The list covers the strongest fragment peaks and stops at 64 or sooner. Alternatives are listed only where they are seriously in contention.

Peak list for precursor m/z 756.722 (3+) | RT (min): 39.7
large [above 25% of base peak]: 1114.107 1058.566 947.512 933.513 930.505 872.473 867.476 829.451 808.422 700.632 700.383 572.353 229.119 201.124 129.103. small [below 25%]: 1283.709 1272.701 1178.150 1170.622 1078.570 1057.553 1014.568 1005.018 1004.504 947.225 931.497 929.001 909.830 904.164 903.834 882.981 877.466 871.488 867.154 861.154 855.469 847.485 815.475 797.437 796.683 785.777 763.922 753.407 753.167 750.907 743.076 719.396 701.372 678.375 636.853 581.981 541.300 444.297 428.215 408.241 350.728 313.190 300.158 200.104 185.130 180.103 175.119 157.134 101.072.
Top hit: LM[Oxidation]DQGNPLDLLERELNEPR
Confidence: tentative
Measured neutral mass: 2267.144 Da
Annotation:
immonium Q: 101.072
y1: 175.119
y13^2+: 797.437
y15^2+: 882.981
y17^2+: 1004.504
Further peaks fit a co-eluting peptide: DIAQLMKAEGLIKDVETIQDDKQGVIR/4 at m/z 757.41, with b2 229.119, b3 300.158, b4 428.215, b5 541.300, y5 572.353, y7 815.475, y8 930.505, y9 1058.566, b11 1170.622, b12 1283.709

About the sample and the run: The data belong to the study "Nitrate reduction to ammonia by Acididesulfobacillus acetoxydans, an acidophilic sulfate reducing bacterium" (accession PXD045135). The sample is from Acididesulfobacillus acetoxydans. Sample conditions: strain: DSM 29876; material: cells; medium: anoxic basal medium with glycerol and yeast extract; time: mid-exponential phase; treatment: sulfate as electron acceptor (20 mM sulfate). The digesting enzyme was trypsin. Note that the data were acquired on Orbitrap Exploris 480 with HCD fragmentation.